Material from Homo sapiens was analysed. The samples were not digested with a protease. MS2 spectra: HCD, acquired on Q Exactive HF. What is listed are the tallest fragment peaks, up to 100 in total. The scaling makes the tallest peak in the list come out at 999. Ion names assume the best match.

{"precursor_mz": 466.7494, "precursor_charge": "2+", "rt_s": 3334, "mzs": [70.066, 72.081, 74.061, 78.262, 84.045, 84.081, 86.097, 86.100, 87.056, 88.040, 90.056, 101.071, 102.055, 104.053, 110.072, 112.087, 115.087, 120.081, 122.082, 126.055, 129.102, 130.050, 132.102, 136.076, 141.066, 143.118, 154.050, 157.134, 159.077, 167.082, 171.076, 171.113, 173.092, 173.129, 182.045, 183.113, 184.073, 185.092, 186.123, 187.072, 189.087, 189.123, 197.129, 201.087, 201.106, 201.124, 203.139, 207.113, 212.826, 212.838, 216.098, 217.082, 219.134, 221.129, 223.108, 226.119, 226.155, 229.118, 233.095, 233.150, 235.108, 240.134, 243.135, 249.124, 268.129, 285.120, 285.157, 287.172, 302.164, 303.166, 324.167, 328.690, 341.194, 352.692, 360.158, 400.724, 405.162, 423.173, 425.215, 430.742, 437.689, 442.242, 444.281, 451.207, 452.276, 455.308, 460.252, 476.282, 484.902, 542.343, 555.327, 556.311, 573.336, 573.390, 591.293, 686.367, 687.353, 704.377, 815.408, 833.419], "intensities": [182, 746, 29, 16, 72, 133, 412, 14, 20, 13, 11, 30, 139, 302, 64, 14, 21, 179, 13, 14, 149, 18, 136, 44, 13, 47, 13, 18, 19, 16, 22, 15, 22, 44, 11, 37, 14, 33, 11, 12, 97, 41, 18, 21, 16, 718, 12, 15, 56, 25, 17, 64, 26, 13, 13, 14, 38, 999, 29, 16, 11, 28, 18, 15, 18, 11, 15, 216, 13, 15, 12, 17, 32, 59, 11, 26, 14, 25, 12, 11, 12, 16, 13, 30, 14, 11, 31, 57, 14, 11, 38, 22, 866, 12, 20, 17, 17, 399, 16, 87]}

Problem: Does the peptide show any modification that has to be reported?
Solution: The answer is no.

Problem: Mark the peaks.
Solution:
| m/z | ion |
|---|---|
| 132.102 | y1+ +L |
| 233.150 | y2+ +T |
| 476.282 | y4+ +SR |
| 573.336 | y5+ +P |
| 287.172 | y5++ |
| 704.377 | y6+ +M |
| 352.692 | y6++ |
| 833.419 | y7+ +E |
| 229.118 | b2+ +VE |
| 360.158 | b3+ +M |
| 555.327 | y5-H2O+ |
| 556.311 | y5-NH3+ |
| 686.367 | y6-H2O+ |
| 687.353 | y6-NH3+ |
| 815.408 | y7-H2O+ |
| 201.124 | a2+ |
| 167.082 | int PS-H2O |
| 185.092 | int PS |
| 341.194 | int PSR |
| 442.242 | int PSRT |
| 70.066 | imm(P) |
| 72.081 | imm(V) |
| 74.061 | imm(T) |
| 84.045 | imm(E-H2O) |
| 86.097 | imm(L/I) |
| 102.055 | imm(E) |
| 104.053 | imm(M) |
| 112.087 | imm(R-NH3) |

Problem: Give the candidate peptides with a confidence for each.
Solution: VEMPSRTL, probability 99%

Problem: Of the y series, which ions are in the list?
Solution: y1, y2, y4, y5, y6 and y7.